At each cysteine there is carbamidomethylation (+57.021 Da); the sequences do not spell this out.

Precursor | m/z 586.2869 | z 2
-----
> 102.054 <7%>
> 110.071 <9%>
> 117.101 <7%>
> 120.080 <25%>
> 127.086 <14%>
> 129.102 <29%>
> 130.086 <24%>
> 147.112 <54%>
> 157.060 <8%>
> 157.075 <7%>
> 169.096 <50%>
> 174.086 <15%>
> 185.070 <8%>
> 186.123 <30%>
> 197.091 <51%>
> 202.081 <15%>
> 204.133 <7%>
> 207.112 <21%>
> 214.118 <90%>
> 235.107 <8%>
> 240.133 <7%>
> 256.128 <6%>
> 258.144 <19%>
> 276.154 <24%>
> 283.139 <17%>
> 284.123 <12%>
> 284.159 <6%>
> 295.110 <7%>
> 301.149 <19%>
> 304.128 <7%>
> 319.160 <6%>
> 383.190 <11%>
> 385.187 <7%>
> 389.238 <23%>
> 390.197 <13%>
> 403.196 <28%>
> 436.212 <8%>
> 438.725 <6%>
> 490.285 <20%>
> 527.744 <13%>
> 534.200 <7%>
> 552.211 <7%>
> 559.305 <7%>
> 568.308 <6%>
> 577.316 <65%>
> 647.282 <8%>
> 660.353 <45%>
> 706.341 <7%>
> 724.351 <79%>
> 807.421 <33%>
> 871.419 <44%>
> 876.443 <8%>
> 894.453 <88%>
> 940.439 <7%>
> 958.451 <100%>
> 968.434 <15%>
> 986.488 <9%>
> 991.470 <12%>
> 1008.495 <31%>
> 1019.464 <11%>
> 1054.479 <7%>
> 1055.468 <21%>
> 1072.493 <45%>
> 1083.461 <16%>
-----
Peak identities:
147.112  y1
276.154  y2
389.238  y3
490.285  y4
577.316  y5
724.351  y6
871.419  y7
436.212  y7++
958.451  y8
1072.493  y9
214.118  b2
301.149  b3
129.102  y1-H2O
130.086  y1-NH3
258.144  y2-H2O
559.305  y5-H2O
660.353  y6-CH4SO
706.341  y6-H2O
807.421  y7-CH4SO
894.453  y8-CH4SO
940.439  y8-H2O
1008.495  y9-CH4SO
1054.479  y9-H2O
1055.468  y9-NH3
527.744  y9-H2O++
197.091  b2-NH3
283.139  b3-H2O
284.123  b3-NH3
186.123  a2
174.086  internal NS-CO
202.081  internal NS
207.112  internal SF-CO
235.107  internal SF
295.110  internal FM(ox)
102.054  imm. E
120.080  imm. F
Plausible peptides:
1. VNSFM(ox)STLEK (99%)
Mods: oxidation on M5; Chemical formula: C50H82N12O18S; Matched intensity: 78%; Backbone bonds with an ion: 9 of 9; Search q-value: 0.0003; Protein match: Apolipoprotein A-IV (Apoa4, P06728)

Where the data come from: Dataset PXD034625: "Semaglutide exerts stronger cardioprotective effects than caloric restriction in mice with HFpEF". Species: Mus musculus. Experimental condition: material: blood plasma. The digest was prepared with trypsin. Fragmentation mode: HCD.